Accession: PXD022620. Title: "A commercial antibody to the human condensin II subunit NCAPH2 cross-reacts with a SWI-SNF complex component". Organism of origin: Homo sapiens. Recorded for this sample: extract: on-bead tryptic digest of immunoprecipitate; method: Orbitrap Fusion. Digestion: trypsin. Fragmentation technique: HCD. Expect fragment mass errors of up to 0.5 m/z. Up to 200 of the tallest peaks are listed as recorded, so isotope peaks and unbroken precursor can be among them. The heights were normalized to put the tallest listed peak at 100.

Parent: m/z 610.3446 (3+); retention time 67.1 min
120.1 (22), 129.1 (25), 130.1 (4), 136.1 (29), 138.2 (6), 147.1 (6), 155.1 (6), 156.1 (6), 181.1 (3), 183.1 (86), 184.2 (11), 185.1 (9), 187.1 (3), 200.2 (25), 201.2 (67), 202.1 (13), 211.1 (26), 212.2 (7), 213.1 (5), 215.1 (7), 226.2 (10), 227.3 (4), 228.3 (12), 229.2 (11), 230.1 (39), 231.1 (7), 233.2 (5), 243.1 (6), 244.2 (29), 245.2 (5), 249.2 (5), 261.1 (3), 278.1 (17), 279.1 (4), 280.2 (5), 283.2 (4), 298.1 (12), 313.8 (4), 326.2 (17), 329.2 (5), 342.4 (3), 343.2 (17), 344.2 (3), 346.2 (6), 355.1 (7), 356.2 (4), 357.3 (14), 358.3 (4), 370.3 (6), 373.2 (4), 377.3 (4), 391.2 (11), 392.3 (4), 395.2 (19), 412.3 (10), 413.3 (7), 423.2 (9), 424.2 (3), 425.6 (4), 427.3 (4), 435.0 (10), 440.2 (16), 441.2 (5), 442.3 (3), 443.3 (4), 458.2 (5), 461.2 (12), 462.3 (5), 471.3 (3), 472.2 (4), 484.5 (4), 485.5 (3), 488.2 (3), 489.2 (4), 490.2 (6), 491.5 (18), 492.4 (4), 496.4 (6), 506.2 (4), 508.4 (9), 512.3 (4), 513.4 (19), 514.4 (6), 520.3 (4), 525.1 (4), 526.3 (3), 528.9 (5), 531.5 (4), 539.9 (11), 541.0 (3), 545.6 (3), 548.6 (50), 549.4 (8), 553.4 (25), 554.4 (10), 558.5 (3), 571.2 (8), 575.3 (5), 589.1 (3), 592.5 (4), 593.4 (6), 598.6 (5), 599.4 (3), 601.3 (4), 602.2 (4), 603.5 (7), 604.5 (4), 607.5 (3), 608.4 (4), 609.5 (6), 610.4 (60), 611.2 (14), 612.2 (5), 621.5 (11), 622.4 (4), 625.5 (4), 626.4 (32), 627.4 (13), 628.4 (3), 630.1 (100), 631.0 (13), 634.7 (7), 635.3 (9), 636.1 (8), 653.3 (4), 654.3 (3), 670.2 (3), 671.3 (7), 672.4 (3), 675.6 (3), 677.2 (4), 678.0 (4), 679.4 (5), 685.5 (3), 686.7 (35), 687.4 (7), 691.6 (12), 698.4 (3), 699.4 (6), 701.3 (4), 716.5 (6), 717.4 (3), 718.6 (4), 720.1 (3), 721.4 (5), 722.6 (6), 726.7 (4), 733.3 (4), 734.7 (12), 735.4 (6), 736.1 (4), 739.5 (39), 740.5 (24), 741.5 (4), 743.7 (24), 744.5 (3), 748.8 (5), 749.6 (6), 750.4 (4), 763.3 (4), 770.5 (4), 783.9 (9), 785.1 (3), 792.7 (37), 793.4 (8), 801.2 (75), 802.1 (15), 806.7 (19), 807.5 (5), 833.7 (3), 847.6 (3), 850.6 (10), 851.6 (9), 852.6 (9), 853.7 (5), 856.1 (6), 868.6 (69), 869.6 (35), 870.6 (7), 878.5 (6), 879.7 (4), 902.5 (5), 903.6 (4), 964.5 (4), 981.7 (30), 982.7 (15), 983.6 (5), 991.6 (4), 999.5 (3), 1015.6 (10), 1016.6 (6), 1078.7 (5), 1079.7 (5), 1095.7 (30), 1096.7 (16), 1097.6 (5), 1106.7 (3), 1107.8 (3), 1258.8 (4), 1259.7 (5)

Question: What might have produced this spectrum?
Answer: EVDNLYNIEILRLPK
Probability correct: 99%

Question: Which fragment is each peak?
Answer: 147.1 -> y1 +K; 244.2 -> y2 +P; 357.3 -> y3 +L; 513.4 -> y4 +R; 626.4 -> y5 +L; 739.5 -> y6 +I; 868.6 -> y7 +E; 435.0 -> y7²⁺; 981.7 -> y8 +I; 491.5 -> y8²⁺; 1095.7 -> y9 +N; 548.6 -> y9²⁺; 1258.8 -> y10 +Y; 630.1 -> y10²⁺; 686.7 -> y11²⁺ +L; 743.7 -> y12²⁺ +N; 801.2 -> y13²⁺ +D; 458.2 -> b4; 571.2 -> b5 +L; 129.1 -> y1-H2O; 226.2 -> y2-H2O; 211.1 -> b2-H2O; 326.2 -> b3-H2O; 440.2 -> b4-H2O; 201.2 -> a2; 850.6 -> y14²⁺ or y7-H2O; 136.1 -> Imm-Y; 358.3 -> y3+i; 514.4 -> y4+i; 627.4 -> y5+i; 740.5 -> y6+i; 869.6 -> y7+i; 982.7 -> y8+i; 1096.7 -> y9+i